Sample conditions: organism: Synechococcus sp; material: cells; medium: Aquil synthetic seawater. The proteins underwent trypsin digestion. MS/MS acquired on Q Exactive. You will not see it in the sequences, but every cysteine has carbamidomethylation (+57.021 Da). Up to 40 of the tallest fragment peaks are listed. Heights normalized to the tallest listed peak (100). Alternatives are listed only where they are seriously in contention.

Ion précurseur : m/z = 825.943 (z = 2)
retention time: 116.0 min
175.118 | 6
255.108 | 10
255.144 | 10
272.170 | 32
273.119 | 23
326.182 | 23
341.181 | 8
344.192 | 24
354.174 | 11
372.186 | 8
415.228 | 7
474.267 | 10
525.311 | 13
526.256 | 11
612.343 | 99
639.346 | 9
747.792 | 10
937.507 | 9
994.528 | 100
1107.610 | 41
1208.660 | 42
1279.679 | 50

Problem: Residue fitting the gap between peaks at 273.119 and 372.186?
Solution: Gap 99.067: valine (V), residue mass 99.068.

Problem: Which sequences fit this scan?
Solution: AGSGVATLGLPDSPGVPR
Est. probability: 0.99

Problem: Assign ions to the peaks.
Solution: 175.118 (y1); 255.108 (b4-H2O); 255.144 (y2-NH3); 272.170 (y2); 273.119 (b4); 341.181 (int. SPGV); 344.192 (a5); 354.174 (b5-H2O); 372.186 (b5); 525.311 (y5); 526.256 (b7-H2O); 612.343 (y6); 639.346 (b8-H2O); 937.507 (y9); 994.528 (y10); 1107.610 (y11); 1208.660 (y12)

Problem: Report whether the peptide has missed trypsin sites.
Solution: Zero missed sites.

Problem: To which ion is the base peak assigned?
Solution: m/z: 994.528 | Ion: y10 | Description: the last 10 residues (GLPDSPGVPR), charge 1+